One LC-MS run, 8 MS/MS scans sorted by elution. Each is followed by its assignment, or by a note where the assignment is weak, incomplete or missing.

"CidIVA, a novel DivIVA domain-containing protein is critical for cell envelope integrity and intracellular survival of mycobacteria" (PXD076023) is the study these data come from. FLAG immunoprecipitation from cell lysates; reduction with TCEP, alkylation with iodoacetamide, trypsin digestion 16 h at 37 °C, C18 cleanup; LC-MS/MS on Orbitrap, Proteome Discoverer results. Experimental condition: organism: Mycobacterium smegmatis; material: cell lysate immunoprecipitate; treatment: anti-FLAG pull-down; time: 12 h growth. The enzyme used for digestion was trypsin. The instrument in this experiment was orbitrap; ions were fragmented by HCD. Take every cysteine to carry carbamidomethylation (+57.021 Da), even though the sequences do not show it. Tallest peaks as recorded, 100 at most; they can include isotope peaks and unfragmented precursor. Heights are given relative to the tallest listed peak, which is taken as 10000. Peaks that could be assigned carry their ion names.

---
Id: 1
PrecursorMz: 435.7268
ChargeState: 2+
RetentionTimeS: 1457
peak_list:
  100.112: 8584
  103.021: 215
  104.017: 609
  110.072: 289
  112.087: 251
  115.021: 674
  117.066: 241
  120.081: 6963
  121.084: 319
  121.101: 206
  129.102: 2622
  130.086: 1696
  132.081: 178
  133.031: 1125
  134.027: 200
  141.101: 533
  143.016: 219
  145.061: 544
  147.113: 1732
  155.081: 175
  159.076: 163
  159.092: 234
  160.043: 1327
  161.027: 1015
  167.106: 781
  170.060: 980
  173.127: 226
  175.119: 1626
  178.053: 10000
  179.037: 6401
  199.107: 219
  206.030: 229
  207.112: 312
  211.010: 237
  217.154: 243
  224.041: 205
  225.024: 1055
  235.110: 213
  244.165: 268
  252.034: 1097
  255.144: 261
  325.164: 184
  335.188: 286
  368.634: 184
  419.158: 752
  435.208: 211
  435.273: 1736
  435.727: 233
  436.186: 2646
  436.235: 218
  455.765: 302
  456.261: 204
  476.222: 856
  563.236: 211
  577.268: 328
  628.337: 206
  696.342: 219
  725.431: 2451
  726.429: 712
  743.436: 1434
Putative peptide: not identified

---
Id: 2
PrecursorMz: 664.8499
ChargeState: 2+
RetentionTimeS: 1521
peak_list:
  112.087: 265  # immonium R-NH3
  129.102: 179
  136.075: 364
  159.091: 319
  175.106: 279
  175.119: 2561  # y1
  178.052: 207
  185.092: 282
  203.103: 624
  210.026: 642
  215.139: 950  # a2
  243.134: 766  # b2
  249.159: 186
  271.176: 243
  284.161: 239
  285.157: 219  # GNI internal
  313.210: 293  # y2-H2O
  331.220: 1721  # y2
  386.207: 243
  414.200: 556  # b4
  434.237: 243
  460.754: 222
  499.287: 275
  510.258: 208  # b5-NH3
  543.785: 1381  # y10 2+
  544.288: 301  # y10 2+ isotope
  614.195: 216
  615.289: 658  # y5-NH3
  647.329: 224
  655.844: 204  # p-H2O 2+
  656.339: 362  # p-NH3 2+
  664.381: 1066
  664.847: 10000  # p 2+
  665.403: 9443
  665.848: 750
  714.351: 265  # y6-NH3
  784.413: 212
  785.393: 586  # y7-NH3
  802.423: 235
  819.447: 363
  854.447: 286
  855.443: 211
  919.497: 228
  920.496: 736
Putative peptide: LEGNIAVGEDRR
How sure: 90%
Error: +0.6 ppm; Explained intensity: 53%; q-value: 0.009; Order not fixed by the main ion series: L1-E2, G3-N4, I5-D10

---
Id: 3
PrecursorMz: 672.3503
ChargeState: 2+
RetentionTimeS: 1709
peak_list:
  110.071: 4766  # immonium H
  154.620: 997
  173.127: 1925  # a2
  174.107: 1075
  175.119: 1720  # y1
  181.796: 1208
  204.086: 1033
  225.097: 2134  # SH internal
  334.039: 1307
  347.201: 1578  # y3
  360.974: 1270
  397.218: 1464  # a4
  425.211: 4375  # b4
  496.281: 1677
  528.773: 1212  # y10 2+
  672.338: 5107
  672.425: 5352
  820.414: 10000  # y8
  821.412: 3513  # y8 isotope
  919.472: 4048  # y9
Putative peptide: SLSHVGLTSDATR
How sure: 90%
Error: +1.5 ppm; Explained intensity: 66%; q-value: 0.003; Order not fixed by the main ion series: S1-S3, G6-D10, A11-T12

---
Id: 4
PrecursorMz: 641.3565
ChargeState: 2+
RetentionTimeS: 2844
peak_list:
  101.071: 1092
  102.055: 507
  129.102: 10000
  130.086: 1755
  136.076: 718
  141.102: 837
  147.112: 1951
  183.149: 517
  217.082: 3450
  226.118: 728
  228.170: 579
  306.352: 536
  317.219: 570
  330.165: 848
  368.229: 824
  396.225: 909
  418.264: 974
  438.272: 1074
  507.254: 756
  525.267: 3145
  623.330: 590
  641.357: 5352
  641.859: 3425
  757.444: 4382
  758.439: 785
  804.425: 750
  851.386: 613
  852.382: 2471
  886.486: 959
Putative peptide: no reliable match

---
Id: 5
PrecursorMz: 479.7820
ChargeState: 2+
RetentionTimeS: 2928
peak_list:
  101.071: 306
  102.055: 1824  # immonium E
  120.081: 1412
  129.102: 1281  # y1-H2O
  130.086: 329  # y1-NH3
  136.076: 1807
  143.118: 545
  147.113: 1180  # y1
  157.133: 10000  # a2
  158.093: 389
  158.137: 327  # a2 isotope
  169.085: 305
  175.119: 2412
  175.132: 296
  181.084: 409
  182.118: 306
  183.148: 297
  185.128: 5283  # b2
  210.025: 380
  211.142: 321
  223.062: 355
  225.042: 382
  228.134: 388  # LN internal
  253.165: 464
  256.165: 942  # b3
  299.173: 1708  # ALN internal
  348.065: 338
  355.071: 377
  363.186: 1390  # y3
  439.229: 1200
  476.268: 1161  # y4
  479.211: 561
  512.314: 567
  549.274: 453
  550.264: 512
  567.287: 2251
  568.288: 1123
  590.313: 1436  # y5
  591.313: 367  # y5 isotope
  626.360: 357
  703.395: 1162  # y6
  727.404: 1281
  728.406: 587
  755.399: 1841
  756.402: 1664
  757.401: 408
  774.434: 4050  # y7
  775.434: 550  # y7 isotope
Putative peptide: ALALNLSEK
How sure: 95%
Error: -0.1 ppm; Explained intensity: 58%; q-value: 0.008; Order not fixed by the main ion series: A1-L2, S7-E8

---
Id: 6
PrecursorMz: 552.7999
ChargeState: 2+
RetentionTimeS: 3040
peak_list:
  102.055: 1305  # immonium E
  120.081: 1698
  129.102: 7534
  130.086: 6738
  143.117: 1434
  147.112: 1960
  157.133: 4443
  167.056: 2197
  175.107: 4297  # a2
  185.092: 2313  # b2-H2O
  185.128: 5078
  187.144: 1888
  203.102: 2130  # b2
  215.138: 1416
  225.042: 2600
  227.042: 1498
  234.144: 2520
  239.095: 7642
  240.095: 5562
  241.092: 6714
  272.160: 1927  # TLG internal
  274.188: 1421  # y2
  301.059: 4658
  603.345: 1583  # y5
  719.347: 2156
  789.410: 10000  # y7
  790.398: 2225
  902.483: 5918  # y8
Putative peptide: TTLGELSEVR
How sure: 80%

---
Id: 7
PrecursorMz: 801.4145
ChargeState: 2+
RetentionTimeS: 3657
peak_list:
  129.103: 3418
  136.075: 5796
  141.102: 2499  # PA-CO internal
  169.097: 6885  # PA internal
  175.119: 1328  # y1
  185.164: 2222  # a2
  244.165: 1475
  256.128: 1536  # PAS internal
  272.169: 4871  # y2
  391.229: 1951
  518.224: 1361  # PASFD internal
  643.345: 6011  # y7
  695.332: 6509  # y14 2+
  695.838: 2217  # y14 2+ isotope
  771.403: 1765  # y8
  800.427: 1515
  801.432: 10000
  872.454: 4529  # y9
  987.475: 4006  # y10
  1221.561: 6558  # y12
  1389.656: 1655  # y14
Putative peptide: VLPASFDTQGAGSVPR
How sure: 90%
Error: -4.0 ppm; Explained intensity: 69%; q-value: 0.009; Order not fixed by the main ion series: V1-L2, P3-A4, S5-F6, G10-V14

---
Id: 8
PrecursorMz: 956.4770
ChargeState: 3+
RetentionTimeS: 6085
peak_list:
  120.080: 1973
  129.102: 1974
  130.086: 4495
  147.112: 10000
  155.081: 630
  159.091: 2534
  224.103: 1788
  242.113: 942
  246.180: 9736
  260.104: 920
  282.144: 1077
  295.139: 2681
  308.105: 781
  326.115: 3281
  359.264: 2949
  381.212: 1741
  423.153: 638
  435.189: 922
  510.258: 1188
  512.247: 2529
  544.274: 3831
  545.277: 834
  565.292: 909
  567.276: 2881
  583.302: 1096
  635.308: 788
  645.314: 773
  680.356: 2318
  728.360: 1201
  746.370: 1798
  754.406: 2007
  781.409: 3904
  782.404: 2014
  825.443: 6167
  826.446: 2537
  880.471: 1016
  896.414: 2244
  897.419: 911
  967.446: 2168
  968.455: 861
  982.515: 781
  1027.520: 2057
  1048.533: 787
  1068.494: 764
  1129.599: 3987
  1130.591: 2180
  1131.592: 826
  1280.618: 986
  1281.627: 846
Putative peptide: none found